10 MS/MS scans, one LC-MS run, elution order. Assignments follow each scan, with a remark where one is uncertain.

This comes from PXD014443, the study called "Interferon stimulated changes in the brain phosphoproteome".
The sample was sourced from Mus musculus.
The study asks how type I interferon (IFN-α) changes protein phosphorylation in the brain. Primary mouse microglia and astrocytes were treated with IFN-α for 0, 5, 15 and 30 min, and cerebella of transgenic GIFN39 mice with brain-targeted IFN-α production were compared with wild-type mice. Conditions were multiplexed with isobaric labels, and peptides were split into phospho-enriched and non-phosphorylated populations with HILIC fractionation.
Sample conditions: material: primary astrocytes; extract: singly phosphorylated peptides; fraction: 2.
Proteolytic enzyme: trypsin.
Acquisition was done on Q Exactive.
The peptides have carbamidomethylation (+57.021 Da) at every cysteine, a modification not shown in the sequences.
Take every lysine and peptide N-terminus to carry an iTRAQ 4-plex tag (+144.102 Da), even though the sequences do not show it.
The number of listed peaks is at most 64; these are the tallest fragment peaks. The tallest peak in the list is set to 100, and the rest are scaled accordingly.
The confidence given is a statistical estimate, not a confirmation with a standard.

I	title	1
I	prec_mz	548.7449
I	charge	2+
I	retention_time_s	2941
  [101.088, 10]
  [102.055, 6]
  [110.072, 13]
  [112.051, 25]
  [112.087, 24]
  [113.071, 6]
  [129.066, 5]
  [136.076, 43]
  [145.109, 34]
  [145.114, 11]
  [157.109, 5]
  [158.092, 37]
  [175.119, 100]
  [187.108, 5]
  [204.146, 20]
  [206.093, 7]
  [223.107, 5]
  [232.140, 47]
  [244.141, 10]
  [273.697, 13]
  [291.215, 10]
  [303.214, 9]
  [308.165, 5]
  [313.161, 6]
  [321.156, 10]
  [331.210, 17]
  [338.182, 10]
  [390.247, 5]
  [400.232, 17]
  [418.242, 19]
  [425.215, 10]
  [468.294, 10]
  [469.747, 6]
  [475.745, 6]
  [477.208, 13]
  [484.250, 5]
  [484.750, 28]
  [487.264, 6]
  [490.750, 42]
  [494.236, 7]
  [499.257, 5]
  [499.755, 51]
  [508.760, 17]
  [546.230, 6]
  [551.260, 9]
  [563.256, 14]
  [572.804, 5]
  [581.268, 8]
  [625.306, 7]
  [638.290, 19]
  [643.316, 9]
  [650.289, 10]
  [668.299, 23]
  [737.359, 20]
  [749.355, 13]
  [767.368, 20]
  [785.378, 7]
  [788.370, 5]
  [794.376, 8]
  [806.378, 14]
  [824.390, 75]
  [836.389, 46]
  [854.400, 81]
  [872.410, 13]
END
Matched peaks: {"175.12": "y1 +R", "338.18": "y2 +Y", "425.22": "y3 +S", "232.14": "b1 +S", "331.21": "b2 +V", "418.24": "b3 +S", "157.11": "y1-H2O", "158.09": "y1-NH3", "321.16": "y2-NH3", "494.24": "y4-H3PO4", "581.27": "y5-H3PO4", "668.30": "y6-H3PO4", "767.37": "y7-H3PO4", "400.23": "b3-H2O", "487.26": "b4-H2O", "824.39": "b7-H3PO4", "204.15": "a1", "303.21": "a2", "390.25": "a3", "499.76": "p-H3PO4^2+", "187.11": "int. VS", "112.09": "imm R-NH3", "136.08": "imm Y", "145.11": "intact tag"}
Interpretation: SVSSS[Phospho]SYR
P(correct): 60%
Could also be: SVSS[Phospho]SSYR (confidence 20%); SVSSSS[Phospho]YR (confidence 15%)
Same sequence; the site is what is uncertain.
Organism: Mus musculus | Neutral mass: 1095.475 Da

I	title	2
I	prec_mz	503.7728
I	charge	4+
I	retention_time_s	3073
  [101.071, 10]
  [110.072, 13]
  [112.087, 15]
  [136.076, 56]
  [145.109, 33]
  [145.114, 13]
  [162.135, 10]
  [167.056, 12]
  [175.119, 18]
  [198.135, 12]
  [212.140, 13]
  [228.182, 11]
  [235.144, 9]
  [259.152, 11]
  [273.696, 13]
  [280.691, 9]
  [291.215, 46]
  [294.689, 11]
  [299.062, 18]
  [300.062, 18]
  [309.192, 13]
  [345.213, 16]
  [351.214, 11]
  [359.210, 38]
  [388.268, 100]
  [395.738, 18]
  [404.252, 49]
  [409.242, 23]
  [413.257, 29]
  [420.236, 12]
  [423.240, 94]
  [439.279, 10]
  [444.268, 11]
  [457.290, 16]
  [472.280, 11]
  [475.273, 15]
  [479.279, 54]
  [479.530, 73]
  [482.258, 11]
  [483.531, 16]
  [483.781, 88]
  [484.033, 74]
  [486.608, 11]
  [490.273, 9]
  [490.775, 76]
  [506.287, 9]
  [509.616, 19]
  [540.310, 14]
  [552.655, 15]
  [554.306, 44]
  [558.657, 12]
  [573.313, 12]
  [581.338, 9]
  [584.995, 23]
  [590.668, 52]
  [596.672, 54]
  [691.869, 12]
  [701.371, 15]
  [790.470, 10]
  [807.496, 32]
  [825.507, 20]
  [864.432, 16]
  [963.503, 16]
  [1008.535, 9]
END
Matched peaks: {"291.22": "y1 +K", "388.27": "y2 +P", "259.15": "b1 +N", "294.69": "b3^2+ +GK", "359.21": "b4^2+ +E", "423.24": "b5^2+ +Q", "1008.54": "b6 +Y", "554.31": "b7^2+ +V", "486.61": "b10^3+ +PPR", "457.29": "y3-H3PO4", "807.50": "y6-H3PO4", "404.25": "y6-H3PO4^2+", "479.28": "p-H3PO4^4+", "351.21": "int. PPR", "101.07": "imm Q", "112.09": "imm R-NH3", "136.08": "imm Y", "145.11": "intact tag", "479.53": "p-H3PO4^4+ isotope"}
Interpretation: NGKEQYVPPRS[Phospho]PK
P(correct): 98%
Organism: Mus musculus | Neutral mass: 2011.062 Da

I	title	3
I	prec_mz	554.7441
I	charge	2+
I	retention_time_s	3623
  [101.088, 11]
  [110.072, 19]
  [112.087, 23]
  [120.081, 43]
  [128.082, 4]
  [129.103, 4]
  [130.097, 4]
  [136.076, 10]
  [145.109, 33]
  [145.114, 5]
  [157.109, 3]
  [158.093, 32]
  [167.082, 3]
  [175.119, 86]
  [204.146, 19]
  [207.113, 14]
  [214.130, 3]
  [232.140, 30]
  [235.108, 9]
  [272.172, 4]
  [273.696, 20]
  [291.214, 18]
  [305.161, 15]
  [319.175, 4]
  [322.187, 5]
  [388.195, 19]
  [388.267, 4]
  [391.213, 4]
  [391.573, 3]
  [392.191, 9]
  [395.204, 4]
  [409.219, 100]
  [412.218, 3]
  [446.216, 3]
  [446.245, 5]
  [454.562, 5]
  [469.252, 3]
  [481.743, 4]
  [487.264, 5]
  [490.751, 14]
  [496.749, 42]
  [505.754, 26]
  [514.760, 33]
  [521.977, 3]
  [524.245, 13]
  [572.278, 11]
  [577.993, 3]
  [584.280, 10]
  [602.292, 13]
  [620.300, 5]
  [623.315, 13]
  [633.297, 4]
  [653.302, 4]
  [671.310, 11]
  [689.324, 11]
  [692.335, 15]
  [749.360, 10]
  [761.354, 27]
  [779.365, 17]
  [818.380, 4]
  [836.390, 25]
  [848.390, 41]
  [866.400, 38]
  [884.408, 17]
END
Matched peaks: {"175.12": "y1 +R", "322.19": "y2 +F", "409.22": "y3 +S", "524.25": "y4 +D", "623.32": "y5 +V", "232.14": "b1 +S", "319.18": "b2 +S", "157.11": "y1-H2O", "158.09": "y1-NH3", "305.16": "y2-NH3", "391.21": "y3-H2O", "392.19": "y3-NH3", "692.34": "y6-H3PO4", "779.37": "y7-H3PO4", "388.20": "b3-H3PO4", "487.26": "b4-H3PO4", "602.29": "b5-H3PO4", "689.32": "b6-H3PO4", "836.39": "b7-H3PO4", "204.15": "a1", "505.75": "p-H3PO4^2+", "207.11": "int. SF-CO", "235.11": "int. SF", "112.09": "imm R-NH3", "120.08": "imm F", "145.11": "intact tag"}
Interpretation: SSS[Phospho]VDSFR
P(correct): 99%
Organism: Mus musculus | Neutral mass: 1107.474 Da

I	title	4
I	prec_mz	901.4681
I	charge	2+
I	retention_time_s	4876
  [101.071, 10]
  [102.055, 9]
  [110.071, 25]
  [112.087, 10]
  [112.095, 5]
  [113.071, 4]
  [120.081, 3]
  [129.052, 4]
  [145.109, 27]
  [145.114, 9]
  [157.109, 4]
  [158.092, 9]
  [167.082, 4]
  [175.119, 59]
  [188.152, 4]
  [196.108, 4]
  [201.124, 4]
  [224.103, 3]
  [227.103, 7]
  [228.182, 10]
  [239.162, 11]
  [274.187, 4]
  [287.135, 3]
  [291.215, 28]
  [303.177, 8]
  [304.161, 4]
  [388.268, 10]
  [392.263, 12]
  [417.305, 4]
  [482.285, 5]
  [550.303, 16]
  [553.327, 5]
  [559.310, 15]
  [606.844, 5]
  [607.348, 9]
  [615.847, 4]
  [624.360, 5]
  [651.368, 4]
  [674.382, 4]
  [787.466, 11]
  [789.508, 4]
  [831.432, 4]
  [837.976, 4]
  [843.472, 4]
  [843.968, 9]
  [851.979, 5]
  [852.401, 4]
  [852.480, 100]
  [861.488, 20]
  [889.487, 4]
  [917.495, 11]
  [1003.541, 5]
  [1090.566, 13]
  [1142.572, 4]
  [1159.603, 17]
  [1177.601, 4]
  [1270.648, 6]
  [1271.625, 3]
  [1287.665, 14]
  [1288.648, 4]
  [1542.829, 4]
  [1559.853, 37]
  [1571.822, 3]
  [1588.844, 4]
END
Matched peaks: {"175.12": "y1 +R", "304.16": "y2 +E", "674.38": "y6", "787.47": "y7 +I", "1003.54": "y9 +SE", "1090.57": "y10 +S", "417.31": "b1 +K", "157.11": "y1-H2O", "158.09": "y1-NH3", "287.14": "y2-NH3", "1159.60": "y11-H3PO4", "917.50": "b6-H3PO4", "559.31": "b8-H3PO4^2+", "615.85": "b9-H3PO4^2+", "651.37": "b10-H3PO4^2+", "852.48": "p-H3PO4^2+", "201.12": "int. IS", "101.07": "imm Q", "102.06": "imm E", "112.09": "imm R-NH3", "145.11": "intact tag"}
Interpretation: KQS[Phospho]SSEISLAVER
P(correct): 90%
Could also be: KQSS[Phospho]SEISLAVER (confidence 5%)
Same sequence; the site is what is uncertain.
Organism: Mus musculus | Neutral mass: 1800.922 Da

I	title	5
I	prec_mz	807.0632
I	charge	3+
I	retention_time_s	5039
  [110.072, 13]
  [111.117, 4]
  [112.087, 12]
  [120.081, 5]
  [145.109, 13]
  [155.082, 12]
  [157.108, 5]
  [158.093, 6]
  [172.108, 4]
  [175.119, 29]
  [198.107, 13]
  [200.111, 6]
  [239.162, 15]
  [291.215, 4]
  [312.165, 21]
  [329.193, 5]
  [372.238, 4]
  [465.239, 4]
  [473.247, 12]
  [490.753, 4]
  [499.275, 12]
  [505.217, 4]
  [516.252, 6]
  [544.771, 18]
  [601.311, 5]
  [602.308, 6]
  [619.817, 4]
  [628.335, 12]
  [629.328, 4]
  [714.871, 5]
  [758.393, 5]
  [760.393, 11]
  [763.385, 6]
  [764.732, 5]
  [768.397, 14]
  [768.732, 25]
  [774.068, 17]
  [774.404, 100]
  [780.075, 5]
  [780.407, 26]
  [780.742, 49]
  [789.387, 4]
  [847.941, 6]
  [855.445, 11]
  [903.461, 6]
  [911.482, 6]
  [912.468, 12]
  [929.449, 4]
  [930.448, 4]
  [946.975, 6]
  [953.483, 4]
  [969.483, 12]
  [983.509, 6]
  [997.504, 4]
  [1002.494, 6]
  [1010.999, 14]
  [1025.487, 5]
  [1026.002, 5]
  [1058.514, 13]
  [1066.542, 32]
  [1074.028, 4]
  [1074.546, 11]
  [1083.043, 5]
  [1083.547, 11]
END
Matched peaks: {"175.12": "y1 +R", "329.19": "y3 +PG", "473.25": "y5 +GS", "758.39": "y7 +WV", "855.45": "y8 +P", "912.47": "y9 +G", "969.48": "y10 +G", "1066.54": "y11 +P", "847.94": "y17^2+", "157.11": "y1-H2O", "158.09": "y1-NH3", "312.17": "y3-NH3", "903.46": "y18-NH3^2+", "1011.00": "y20-H3PO4^2+", "499.28": "b3-H3PO4", "929.45": "b7-H3PO4", "505.22": "b7-H2O^2+", "628.34": "b10-H3PO4^2+", "774.40": "p-H3PO4^3+", "155.08": "int. PG", "112.09": "imm R-NH3", "145.11": "intact tag", "930.45": "b7-H3PO4 isotope"}
Interpretation: RES[Phospho]QTNSLGRPGGPWVGSPGR
P(correct): 70%
Could also be: RESQTNS[Phospho]LGRPGGPWVGSPGR (confidence 15%); RESQT[Phospho]NSLGRPGGPWVGSPGR (confidence 15%)
Same sequence; the site is what is uncertain.
Organism: Mus musculus | Neutral mass: 2418.168 Da

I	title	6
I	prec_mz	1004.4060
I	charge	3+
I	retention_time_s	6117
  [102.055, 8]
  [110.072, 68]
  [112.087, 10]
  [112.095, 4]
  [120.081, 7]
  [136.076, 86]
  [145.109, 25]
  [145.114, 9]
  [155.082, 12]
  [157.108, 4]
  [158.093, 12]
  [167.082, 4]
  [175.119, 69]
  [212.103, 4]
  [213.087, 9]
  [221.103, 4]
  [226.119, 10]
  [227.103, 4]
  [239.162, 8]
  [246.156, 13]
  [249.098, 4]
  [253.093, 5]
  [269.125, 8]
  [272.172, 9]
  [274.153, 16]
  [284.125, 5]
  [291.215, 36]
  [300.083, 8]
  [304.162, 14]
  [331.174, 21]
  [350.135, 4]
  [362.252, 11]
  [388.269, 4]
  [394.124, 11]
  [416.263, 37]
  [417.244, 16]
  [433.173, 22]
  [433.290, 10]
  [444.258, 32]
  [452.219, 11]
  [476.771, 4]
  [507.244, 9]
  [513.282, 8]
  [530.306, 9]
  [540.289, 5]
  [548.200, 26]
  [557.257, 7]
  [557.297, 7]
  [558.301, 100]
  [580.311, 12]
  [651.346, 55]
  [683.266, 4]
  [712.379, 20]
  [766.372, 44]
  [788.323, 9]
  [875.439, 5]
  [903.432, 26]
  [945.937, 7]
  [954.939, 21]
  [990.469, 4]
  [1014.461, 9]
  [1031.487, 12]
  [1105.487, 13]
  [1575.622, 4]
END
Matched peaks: {"175.12": "y1 +R", "304.16": "y2 +E", "417.24": "y3 +L", "580.31": "y4 +Y", "651.35": "y5 +A", "766.37": "y6 +D", "903.43": "y7 +H", "452.22": "y7^2+", "1031.49": "y8 +Q", "274.15": "b1 +E", "331.17": "b2 +G", "444.26": "b3 +I", "558.30": "b4 +N", "712.38": "b6 +PG", "875.44": "b7 +Y", "990.47": "b8 +D", "1105.49": "b9 +D", "157.11": "y1-H2O", "158.09": "y1-NH3", "1014.46": "y8-NH3", "507.24": "y8-H2O^2+", "540.29": "b4-H2O", "246.16": "a1", "416.26": "a3", "530.31": "a4", "155.08": "int. PG", "212.10": "int. NP", "253.09": "int. HD", "269.13": "int. NPG", "350.14": "int. DYA", "394.12": "int. YDD", "433.17": "int. PGYD", "548.20": "int. PGYDD", "102.06": "imm E", "110.07": "imm H", "112.09": "imm R-NH3", "136.08": "imm Y", "145.11": "intact tag"}
Interpretation: EGINPGYDDYADS[Phospho]DEDQHDAYLER
P(correct): 50%
Could also be: EGINPGYDDY[Phospho]ADSDEDQHDAYLER (confidence 50%)
Same sequence; the site is what is uncertain.
Organism: Mus musculus | Neutral mass: 3010.196 Da

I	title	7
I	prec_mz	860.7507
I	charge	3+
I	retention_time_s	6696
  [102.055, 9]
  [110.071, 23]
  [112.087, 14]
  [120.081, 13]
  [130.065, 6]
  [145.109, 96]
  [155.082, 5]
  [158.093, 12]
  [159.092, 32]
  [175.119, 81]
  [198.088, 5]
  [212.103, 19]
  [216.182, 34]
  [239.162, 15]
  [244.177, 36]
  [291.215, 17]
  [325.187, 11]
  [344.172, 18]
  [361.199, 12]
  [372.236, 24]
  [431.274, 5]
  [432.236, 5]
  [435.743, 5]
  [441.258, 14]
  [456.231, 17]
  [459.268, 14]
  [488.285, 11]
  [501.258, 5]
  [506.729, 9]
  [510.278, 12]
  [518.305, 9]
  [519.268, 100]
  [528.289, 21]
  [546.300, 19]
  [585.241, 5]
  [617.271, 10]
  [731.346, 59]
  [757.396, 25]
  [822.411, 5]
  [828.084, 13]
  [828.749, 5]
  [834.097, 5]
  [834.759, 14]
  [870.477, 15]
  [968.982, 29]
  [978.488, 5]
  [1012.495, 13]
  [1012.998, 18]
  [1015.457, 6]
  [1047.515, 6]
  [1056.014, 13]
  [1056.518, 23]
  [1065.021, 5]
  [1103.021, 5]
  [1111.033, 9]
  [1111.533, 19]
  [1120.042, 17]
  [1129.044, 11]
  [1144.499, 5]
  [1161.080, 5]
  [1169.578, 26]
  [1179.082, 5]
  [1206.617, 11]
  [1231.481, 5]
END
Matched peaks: {"175.12": "y1 +R", "361.20": "y2 +W", "432.24": "y3 +A", "519.27": "y4 +S", "731.35": "y6 +PD", "244.18": "b1 +V", "372.24": "b2 +Q", "459.27": "b3 +S", "546.30": "b4 +S", "757.40": "b6 +PN", "870.48": "b7 +L", "158.09": "y1-NH3", "344.17": "y2-NH3", "501.26": "y4-H2O", "617.27": "y5-NH3", "1015.46": "y9-H3PO4", "1144.50": "y10-H3PO4", "968.98": "y18-H3PO4^2+", "1012.50": "y19-H3PO4^2+", "1056.01": "y20-H3PO4^2+", "1120.04": "y21-H3PO4^2+", "441.26": "b3-H2O", "528.29": "b4-H2O", "216.18": "a1", "431.27": "a3", "518.31": "a4", "828.08": "p-H3PO4^3+", "212.10": "int. PN", "325.19": "int. PNL", "102.06": "imm E", "112.09": "imm R-NH3", "159.09": "imm W", "145.11": "intact tag", "1013.00": "y19-H3PO4^2+ isotope", "1056.52": "y20-H3PO4^2+ isotope"}
Interpretation: VQSSPNLLAAGRESQS[Phospho]PDSAWR
P(correct): 95%
Could also be: VQSSPNLLAAGRES[Phospho]QSPDSAWR (confidence 5%)
Same sequence; the site is what is uncertain.
Organism: Mus musculus | Neutral mass: 2579.230 Da

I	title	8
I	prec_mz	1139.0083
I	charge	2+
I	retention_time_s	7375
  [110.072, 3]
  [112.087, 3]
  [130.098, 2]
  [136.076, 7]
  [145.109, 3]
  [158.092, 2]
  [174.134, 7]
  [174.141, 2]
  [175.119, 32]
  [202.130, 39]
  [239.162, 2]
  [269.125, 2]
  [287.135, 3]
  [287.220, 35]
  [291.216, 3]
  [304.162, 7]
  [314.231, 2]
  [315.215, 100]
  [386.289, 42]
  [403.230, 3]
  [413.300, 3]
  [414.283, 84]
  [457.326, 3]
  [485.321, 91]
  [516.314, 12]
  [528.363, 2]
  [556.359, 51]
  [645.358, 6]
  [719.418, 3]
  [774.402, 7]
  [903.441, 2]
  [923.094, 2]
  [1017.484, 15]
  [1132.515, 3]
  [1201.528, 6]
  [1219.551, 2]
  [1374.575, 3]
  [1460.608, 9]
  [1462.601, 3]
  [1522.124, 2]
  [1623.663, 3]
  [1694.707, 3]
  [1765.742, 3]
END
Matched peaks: {"175.12": "y1 +R", "304.16": "y2 +E", "403.23": "y3 +V", "516.31": "y4 +L", "645.36": "y5 +E", "774.40": "y6 +E", "903.44": "y7 +E", "1017.48": "y8 +N", "1132.52": "y9 +D", "1219.55": "y10 +S", "202.13": "b1 +G", "315.22": "b2 +L", "414.28": "b3 +V", "485.32": "b4 +A", "556.36": "b5 +A", "719.42": "b6 +Y", "1374.58": "b12", "158.09": "y1-NH3", "287.14": "y2-NH3", "1201.53": "y10-H2O", "1460.61": "y13-H3PO4", "1623.66": "y14-H3PO4", "1694.71": "y15-H3PO4", "1765.74": "y16-H3PO4", "174.13": "a1", "287.22": "a2", "386.29": "a3", "457.33": "a4", "528.36": "a5", "112.09": "imm R-NH3", "136.08": "imm Y", "145.11": "intact tag"}
Interpretation: GLVAAYS[Phospho]GDSDNEEELVER
P(correct): 80%
Could also be: GLVAAYSGDS[Phospho]DNEEELVER (confidence 20%)
Same sequence; the site is what is uncertain.
Organism: Mus musculus | Neutral mass: 2276.002 Da

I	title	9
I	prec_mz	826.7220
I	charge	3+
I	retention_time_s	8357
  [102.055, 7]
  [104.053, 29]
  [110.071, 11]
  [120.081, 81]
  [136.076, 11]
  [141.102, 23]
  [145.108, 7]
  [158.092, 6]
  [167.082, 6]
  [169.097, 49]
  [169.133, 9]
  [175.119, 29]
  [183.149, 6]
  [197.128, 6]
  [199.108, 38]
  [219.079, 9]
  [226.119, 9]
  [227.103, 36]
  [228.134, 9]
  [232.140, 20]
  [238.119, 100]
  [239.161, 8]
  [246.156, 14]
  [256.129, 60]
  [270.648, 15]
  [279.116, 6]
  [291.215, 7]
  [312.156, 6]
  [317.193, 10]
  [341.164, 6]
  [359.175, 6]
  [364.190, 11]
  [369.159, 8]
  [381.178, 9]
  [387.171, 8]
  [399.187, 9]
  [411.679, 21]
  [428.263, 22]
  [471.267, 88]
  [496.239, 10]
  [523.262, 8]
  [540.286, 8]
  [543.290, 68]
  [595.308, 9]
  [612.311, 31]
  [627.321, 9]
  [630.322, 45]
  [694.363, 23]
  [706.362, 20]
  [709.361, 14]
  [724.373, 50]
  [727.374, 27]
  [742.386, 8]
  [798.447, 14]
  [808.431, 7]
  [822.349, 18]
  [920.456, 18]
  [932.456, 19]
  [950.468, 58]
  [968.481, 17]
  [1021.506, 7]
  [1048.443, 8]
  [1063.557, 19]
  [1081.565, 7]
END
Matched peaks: {"175.12": "y1 +R", "246.16": "y2 +A", "317.19": "y3 +A", "471.27": "y5 +PG", "822.35": "y8 +PSS[Phospho]", "411.68": "y8^2+", "1048.44": "y10 +PE", "232.14": "b1 +S", "428.26": "b3 +PV", "543.29": "b4 +D", "630.32": "b5 +S", "727.37": "b6 +P", "1081.57": "b10", "158.09": "y1-NH3", "540.29": "y6-H3PO4", "270.65": "y6-H3PO4^2+", "627.32": "y7-H3PO4", "724.37": "y8-H3PO4", "950.47": "y10-H3PO4", "1021.51": "y11-H3PO4", "612.31": "b5-H2O", "709.36": "b6-H2O", "808.43": "b7-H2O", "1063.56": "b10-H2O", "141.10": "int. PA-CO", "169.10": "int. PA", "169.13": "int. PV-CO", "197.13": "int. PV", "199.11": "int. PE-CO", "219.08": "int. SM", "226.12": "int. PGA", "227.10": "int. PE", "238.12": "int. PAS-H2O", "256.13": "int. PAS", "279.12": "int. MF", "312.16": "int. PVD", "387.17": "int. PASM", "399.19": "int. PVDS", "496.24": "int. PVDSP", "595.31": "int. PVDSPV", "102.06": "imm E", "104.05": "imm M", "120.08": "imm F", "145.11": "intact tag"}
Interpretation: SPVDSPVPASMFAPEPSS[Phospho]PGAAR
P(correct): 98%
Organism: Mus musculus | Neutral mass: 2477.144 Da

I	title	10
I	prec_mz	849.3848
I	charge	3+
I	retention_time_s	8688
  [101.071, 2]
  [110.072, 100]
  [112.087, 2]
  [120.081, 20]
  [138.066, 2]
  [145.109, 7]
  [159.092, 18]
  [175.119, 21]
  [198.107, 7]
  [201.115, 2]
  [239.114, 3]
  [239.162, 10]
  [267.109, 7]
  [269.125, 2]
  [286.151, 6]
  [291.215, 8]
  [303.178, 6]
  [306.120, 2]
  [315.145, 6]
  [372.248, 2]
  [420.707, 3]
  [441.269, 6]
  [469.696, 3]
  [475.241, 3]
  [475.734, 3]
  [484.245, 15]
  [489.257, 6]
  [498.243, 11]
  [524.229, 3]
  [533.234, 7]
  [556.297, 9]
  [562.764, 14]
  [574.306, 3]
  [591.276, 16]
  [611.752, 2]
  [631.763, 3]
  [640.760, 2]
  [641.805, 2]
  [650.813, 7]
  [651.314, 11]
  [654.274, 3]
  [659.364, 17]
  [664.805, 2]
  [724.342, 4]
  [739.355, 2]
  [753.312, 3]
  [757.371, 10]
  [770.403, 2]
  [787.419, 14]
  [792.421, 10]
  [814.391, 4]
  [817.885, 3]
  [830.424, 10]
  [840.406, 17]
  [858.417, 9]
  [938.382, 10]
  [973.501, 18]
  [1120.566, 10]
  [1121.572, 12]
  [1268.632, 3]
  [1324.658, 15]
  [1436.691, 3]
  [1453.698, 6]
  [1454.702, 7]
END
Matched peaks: {"175.12": "y1 +R", "303.18": "y2 +Q", "489.26": "y3 +W", "659.36": "y5 +GL", "787.42": "y6 +Q", "973.50": "y7 +W", "1120.57": "y8 +F", "1324.66": "y10 +GF", "1453.70": "y11 +E", "372.25": "b2 +RA", "654.27": "b4 +S[Phospho]D", "611.75": "b9^2+", "286.15": "y2-NH3", "441.27": "b3-H3PO4", "556.30": "b4-H3PO4", "757.37": "b6-H3PO4", "858.42": "b7-H3PO4", "938.38": "b7-H2O", "469.70": "b7-H2O^2+", "498.24": "b8-H3PO4^2+", "562.76": "b9-H3PO4^2+", "591.28": "b10-H3PO4^2+", "664.81": "b11-H3PO4^2+", "239.11": "int. TH", "267.11": "int. HE", "315.15": "int. WQ", "101.07": "imm Q", "110.07": "imm H", "112.09": "imm R-NH3", "120.08": "imm F", "159.09": "imm W", "145.11": "intact tag", "1121.57": "y8 isotope", "1454.70": "y11 isotope"}
Interpretation: RAS[Phospho]DSNTHEGFFWQGLWQR
P(correct): 70%
Could also be: RASDS[Phospho]NTHEGFFWQGLWQR (confidence 30%)
Same sequence; the site is what is uncertain.
Organism: Mus musculus | Neutral mass: 2545.133 Da